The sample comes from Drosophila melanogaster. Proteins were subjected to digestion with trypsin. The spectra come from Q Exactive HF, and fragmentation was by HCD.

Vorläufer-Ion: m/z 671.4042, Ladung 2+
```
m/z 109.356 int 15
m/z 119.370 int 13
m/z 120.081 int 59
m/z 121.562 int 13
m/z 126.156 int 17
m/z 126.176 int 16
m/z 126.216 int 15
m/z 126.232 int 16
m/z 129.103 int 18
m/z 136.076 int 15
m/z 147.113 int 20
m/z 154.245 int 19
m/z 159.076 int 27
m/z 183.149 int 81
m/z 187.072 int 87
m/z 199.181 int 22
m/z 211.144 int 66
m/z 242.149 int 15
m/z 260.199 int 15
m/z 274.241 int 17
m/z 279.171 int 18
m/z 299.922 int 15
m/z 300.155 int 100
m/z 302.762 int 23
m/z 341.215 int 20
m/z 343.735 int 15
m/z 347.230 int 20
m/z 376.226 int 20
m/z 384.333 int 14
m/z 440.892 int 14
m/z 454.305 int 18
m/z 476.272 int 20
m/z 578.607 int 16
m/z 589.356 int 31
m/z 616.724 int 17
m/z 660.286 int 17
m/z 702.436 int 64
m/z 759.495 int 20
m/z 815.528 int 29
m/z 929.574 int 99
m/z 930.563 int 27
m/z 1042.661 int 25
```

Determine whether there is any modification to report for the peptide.
No, none to report.

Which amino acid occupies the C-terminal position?
Residue: lysine (K).

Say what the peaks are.
129.10 -> y1-H2O | 147.11 -> y1 | 159.08 -> a2 | 187.07 -> b2 | 260.20 -> y2 | 300.16 -> b3 | 347.23 -> y3 | 454.31 -> int(LINL) | 476.27 -> y4 | 589.36 -> y5 | 702.44 -> y6 | 815.53 -> y7 | 929.57 -> y8 | 1042.66 -> y9

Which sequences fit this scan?
#1 GELINLLLESIK	0.99

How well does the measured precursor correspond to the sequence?
Referenced to the computed m/z of 671.4030, the error is +1.7 ppm.

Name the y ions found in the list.
y1, y2, y3, y4, y5, y6, y7, y8 and y9.